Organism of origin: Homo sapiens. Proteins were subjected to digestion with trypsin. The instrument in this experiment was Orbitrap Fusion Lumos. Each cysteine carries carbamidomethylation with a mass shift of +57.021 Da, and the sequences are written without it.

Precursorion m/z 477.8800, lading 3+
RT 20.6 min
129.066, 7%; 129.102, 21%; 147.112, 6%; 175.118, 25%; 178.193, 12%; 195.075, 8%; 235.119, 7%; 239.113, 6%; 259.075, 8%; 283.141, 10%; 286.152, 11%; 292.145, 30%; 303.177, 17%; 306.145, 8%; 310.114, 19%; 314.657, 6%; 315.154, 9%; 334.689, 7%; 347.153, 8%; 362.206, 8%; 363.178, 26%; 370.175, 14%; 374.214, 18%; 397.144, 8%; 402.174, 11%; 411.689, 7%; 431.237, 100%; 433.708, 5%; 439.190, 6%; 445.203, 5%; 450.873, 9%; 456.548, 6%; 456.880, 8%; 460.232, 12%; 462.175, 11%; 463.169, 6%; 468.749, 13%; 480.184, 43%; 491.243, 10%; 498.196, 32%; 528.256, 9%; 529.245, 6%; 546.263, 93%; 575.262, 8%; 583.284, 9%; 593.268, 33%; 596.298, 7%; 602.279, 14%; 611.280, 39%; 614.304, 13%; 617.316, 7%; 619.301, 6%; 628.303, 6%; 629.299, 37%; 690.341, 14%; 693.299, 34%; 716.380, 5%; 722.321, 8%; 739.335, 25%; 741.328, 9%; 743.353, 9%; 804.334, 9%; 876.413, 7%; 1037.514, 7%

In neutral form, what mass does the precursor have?
1430.618 Da, which is the difference m/z − 1.00728 multiplied by 3.

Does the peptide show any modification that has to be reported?
Yes. Modification list: oxidation on M8.

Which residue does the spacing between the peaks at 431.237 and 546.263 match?
The gap comes to 115.026. The residue that fits is aspartate (D), residue mass 115.027.

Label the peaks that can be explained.
129.066 is internal GA | 175.118 is y1 | 286.152 is y2-NH3 | 303.177 is y2 | 306.145 is b6++ | 310.114 is b3 | 315.154 is y6-CH4SO++ | 347.153 is y6++ | 370.175 is b7++ | 374.214 is y3 | 397.144 is b4 | 402.174 is y7-H2O++ | 431.237 is y4 | 456.548 is parent-CH4SO+++ | 456.880 is parent-CH4SO+++ 13C | 480.184 is b5-H2O | 498.196 is b5 | 528.256 is y5-H2O | 546.263 is y5 | 583.284 is a6 | 593.268 is b6-H2O | 611.280 is b6 | 629.299 is y6-CH4SO | 693.299 is y6 | 739.335 is b7 | 804.334 is y7-NH3

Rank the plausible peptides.
1. DGHSTLQM(ox)DGAQR	0.99

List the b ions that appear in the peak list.
b3, b4, b5, b6 and b7.

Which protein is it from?
Inward rectifier potassium channel 13 (KCNJ13, O60928), residues 24 to 36.

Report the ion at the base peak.
The ion y4 accounts for m/z 431.237: the last 4 residues (GAQR), charge 1+.

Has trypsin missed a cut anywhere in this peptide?
None.